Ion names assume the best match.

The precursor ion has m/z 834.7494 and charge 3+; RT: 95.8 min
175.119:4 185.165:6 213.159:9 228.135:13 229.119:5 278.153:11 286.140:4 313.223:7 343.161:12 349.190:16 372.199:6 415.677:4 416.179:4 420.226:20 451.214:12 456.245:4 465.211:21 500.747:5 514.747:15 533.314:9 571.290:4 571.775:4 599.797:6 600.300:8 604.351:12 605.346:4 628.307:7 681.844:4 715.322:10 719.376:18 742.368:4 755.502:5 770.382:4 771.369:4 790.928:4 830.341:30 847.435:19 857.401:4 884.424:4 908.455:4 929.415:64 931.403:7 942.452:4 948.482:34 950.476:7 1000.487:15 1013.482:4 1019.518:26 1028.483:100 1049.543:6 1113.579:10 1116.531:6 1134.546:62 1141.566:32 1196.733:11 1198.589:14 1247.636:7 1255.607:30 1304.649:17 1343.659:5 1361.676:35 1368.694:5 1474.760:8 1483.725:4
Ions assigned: 185.165 is internal-VI-CO, 213.159 is internal-VI, 228.135 is internal-IGG, 229.119 is internal-ID, 278.153 is y2, 286.140 is internal-GID, 343.161 is internal-GGID, 349.190 is y3, 372.199 is b4, 415.677 is b8^2, 416.179 is internal-DATQ, 420.226 is y4, 465.211 is b9^2, 514.747 is b10^2, 533.314 is y5, 571.290 is b11^2, 599.797 is b12^2, 600.300 is b12^2 13C, 604.351 is y6, 628.307 is b13^2, 715.322 is b7, 719.376 is y7, 742.368 is b15^2, 830.341 is b8, 847.435 is y8, 929.415 is b9, 948.482 is y9, 1000.487 is a10, 1019.518 is y10, 1028.483 is b10, 1113.579 is a11, 1116.531 is y11-H2O, 1134.546 is y11, 1141.566 is b11, 1198.589 is b12, 1247.636 is y12, 1255.607 is b13, 1304.649 is y13, 1343.659 is y14-H2O, 1361.676 is y14, 1368.694 is b14, 1474.760 is y15, 1483.725 is b15
Match: SAGRPMDDVVIGGIDATQDALAAMK
Assignment confidence: very strong
Alternative assignments: none close
PTMs: none
Elemental formula: C104H176N30O37S2
Theoretical neutral mass: 2501.2254 Da
Mass error: +0.4 ppm
Explained intensity: 87%
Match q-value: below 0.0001
Species: Paracoccus denitrificans
Neutral mass: 2501.226 Da

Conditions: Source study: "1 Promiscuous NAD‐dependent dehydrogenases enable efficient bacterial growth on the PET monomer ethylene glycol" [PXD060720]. organism=Paracoccus denitrificans SD1. Conditions of this sample: material: cells. enzyme=trypsin. Spectra were acquired by HCD fragmentation; the instrument was Orbitrap Exploris 480.